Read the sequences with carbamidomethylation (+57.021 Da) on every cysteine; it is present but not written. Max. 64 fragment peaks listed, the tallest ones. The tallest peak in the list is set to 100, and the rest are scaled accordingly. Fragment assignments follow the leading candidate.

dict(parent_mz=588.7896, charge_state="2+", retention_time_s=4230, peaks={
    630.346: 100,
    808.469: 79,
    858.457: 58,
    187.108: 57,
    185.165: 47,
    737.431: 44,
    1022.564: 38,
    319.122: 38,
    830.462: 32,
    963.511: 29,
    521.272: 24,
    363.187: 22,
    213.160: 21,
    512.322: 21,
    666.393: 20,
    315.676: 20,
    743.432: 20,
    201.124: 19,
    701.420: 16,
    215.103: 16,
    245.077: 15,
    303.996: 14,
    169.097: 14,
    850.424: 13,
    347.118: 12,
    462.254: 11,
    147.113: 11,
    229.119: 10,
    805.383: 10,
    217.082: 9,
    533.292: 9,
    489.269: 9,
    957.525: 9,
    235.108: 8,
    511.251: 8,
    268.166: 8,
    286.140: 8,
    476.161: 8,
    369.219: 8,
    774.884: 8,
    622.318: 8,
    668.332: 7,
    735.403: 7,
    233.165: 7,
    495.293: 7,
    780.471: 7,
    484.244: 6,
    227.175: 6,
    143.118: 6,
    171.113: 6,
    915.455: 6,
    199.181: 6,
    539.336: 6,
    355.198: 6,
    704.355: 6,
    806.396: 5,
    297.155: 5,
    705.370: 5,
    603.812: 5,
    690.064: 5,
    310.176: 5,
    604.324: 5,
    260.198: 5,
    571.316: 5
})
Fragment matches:
m/z 147.113: y1
m/z 260.198: y2
m/z 319.122: a2
m/z 347.118: b2
m/z 476.161: b3
m/z 489.269: y4
m/z 571.316: y5-NH3
m/z 701.420: y6
m/z 830.462: y7
Best hit: CWEIVDNIK
Certainty: fairly confident
Other possibilities: none
PTMs: only the fixed ones | Calculated mass: 1175.5645 Da | Precursor mass error: +0.1 ppm | Explained intensity: 13% | Cleavages seen: 5 of 8 | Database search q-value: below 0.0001 | Organism: Bos taurus | Residues whose order the peaks leave open: C1-W2, I4-V5, D6-N7
Looks chimeric with: KGVNLPGAAVDLPAVSEK [z=3] - y3 363.187, y4 462.254, b5 512.322, y5 533.292, y6 630.346, b7 666.393, b8 737.431, y7 743.432, b9 808.469, y8 858.457, y9 957.525, b11 1022.564

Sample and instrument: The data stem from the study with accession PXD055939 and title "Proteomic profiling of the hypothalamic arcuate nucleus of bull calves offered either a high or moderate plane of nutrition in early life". The specimen is from Bos taurus. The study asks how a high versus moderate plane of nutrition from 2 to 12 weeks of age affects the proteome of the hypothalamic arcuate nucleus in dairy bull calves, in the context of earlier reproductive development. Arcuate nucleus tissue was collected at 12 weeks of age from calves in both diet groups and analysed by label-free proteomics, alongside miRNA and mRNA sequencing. The sample: material: hypothalamic arcuate nucleus. Protein cleavage by trypsin. Note that the data were acquired on Q Exactive HF with HCD fragmentation.